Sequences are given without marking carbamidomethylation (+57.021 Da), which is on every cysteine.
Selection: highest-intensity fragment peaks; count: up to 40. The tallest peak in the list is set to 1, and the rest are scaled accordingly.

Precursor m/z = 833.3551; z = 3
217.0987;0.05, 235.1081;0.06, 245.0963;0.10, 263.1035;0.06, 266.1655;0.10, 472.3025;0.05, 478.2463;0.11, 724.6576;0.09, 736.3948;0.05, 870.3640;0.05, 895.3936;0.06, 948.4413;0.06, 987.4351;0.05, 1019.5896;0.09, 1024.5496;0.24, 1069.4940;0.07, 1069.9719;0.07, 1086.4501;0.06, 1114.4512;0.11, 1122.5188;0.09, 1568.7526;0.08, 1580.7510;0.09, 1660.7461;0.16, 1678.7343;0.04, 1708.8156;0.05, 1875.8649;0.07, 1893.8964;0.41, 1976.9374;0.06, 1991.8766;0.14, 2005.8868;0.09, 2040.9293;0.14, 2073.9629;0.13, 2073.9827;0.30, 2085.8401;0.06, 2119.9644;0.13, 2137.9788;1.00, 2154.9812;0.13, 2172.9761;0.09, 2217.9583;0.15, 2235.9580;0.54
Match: FDPM[+15.9949]GQQTCSAHPAR[+6.0201]FS[+79.9663]PDDK[+4.0251] - probable
PTMs: oxidation on M4, a heavy SILAC label on R15, phosphorylation on S17 and a SILAC label on K21
Theoretical neutral mass: 2497.0437 Da
Backbone bonds with an ion: 6 of 20
Protein: H/ACA ribonucleoprotein complex subunit 3 (NOP10, Q9NPE3)
Location: 20-40
Taxon: Homo sapiens
Assignments:
266.1655	y(2) +DK[+4.0251]
478.2463	y(4) +PD
1122.5188	y(9)
1678.7343	y(14)
1991.8766	y(17) +GQQ
2235.9580	y(19) +PM[+15.9949]
263.1035	b(2) +FD
1024.5496	y(9)-H3PO4
1580.7510	y(14)-H3PO4
1708.8156	y(15)-H3PO4
895.3936	y(15)-NH3²⁺
1893.8964	y(17)-H3PO4
987.4351	y(17)-H2O²⁺
2040.9293	y(18)-H3PO4
2137.9788	y(19)-H3PO4
2217.9583	y(19)-H2O
1069.4940	y(19)-H3PO4²⁺
245.0963	b(2)-H2O
235.1081	a(2)

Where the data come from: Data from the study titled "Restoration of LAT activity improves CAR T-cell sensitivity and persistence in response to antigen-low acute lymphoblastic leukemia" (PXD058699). The sample was obtained from Homo sapiens. Enzyme: trypsin. The spectra were recorded on Q Exactive HF-X. These are deconvoluted peaks, so an ion of higher charge, the precursor included, can appear at its 1+ m/z.